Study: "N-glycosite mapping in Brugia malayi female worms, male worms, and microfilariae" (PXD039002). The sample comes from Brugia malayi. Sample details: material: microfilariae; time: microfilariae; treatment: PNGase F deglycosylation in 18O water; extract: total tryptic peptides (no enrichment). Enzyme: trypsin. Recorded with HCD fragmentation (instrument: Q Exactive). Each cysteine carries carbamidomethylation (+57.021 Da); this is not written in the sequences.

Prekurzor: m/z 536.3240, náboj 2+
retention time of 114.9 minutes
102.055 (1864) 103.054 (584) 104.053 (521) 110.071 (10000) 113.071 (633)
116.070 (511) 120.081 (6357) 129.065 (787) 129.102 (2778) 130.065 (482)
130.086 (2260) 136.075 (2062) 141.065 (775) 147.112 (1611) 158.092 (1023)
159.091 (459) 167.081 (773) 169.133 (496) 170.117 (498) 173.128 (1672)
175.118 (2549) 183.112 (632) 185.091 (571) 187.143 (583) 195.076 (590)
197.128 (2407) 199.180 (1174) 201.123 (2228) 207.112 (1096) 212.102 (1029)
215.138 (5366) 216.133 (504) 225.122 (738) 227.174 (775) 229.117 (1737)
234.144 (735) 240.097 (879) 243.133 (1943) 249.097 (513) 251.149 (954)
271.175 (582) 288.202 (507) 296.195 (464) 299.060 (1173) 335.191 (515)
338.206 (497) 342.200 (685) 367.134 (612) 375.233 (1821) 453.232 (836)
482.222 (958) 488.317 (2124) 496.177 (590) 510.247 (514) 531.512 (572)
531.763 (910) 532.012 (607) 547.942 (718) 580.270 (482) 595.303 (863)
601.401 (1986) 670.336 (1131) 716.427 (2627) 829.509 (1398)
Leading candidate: ELLDLISLR (confidence 98%)
Elemental formula: C48H86N12O15
Monoisotopic mass: 1070.6336 Da
Mass error: -0.1 ppm
Matched intensity: 31%
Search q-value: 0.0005
Observed mass: 1070.633 Da
Marked peaks:
m/z 102.055: a1
m/z 158.092: y1-NH3
m/z 175.118: y1
m/z 215.138: a2
m/z 225.122: b2-H2O
m/z 243.133: b2
m/z 271.175: y2-NH3
m/z 288.202: y2
m/z 338.206: b3-H2O
m/z 342.200: int. LLD
m/z 375.233: y3
m/z 453.232: b4-H2O
m/z 488.317: y4
m/z 601.401: y5
m/z 716.427: y6
m/z 829.509: y7